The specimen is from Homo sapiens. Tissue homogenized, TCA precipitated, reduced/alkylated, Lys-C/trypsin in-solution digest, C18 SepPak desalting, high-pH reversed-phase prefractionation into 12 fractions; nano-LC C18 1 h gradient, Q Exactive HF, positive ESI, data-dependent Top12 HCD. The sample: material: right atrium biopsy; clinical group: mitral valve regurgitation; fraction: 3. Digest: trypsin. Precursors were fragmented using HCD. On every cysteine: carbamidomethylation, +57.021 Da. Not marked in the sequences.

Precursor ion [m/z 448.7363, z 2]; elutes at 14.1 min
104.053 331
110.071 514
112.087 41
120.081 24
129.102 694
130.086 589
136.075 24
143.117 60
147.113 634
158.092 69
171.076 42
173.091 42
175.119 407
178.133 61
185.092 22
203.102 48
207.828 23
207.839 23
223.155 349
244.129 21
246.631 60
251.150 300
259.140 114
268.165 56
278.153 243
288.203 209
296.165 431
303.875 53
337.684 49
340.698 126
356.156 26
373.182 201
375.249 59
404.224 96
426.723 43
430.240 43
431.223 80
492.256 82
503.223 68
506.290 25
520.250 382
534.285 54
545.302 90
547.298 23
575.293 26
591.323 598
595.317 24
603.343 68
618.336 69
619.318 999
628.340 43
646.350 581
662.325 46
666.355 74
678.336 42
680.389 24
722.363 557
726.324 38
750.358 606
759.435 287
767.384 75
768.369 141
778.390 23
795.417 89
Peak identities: 104.053 imm(M) | 112.087 imm(R-NH3) | 120.081 imm(F) | 129.102 y1-H2O+ | 130.086 y1-NH3+ | 147.113 y1+ | 278.153 y2+ | 340.698 y5++ | 356.156 b3-NH3+ | 373.182 b3+ | 492.256 a4+ | 503.223 b4-NH3+ | 520.250 b4+ | 534.285 internal RFVM | 591.323 a5+ | 619.318 b5+ | 680.389 y5+ | 722.363 a6+ | 750.358 b6+ | 778.390 y6-NH3+ | 795.417 y6+
Peptide: TDRFVMK
How sure: firm, 99%
Calculated monoisotopic mass: 895.4586 Da
Share of listed intensity explained: 56%
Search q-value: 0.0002
Protein match: Transferrin receptor protein 1 (TFRC, P02786)
Residues: 666-672
Measured neutral mass: 895.458 Da
Residues whose order the peaks leave open: none